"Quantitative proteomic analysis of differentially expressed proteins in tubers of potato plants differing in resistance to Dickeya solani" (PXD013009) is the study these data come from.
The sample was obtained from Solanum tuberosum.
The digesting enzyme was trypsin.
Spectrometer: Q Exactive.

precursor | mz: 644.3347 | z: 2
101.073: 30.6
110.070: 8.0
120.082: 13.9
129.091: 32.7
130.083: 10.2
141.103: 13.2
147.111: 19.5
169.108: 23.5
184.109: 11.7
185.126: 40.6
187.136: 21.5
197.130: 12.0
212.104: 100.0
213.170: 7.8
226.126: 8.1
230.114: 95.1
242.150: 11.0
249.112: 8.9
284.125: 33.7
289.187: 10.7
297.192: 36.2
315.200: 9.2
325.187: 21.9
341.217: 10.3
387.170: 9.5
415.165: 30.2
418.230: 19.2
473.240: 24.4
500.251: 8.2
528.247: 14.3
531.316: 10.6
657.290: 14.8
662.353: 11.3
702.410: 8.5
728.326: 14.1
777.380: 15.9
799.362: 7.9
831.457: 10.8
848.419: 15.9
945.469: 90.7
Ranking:
#1 GATLPADMIEAAK - 99%
Mass error: +0.6 ppm; Matched intensity: 59%; Cleavages seen: 9 of 12; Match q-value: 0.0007; Protein match: Protein RETICULATA, chloroplastic (LOC102591402, M1C8X3); Protein positions: 161-173; Protein's organism: Solanum tuberosum; Stretches of unproven order: G1-T3
Annotated peaks:
- 212.10: b3-H2O
- 230.11: b3
- 945.47: y9
- 284.13: internal PAD
- 415.17: internal PADM
- 473.24: y9²⁺
- 325.19: b4-H2O
- 147.11: y1
- 418.23: y4
- 777.38: y7
- 848.42: y8
- 657.29: internal PADMIE
- 528.25: internal PADMI
- 662.35: y6
- 289.19: y3
- 531.32: y5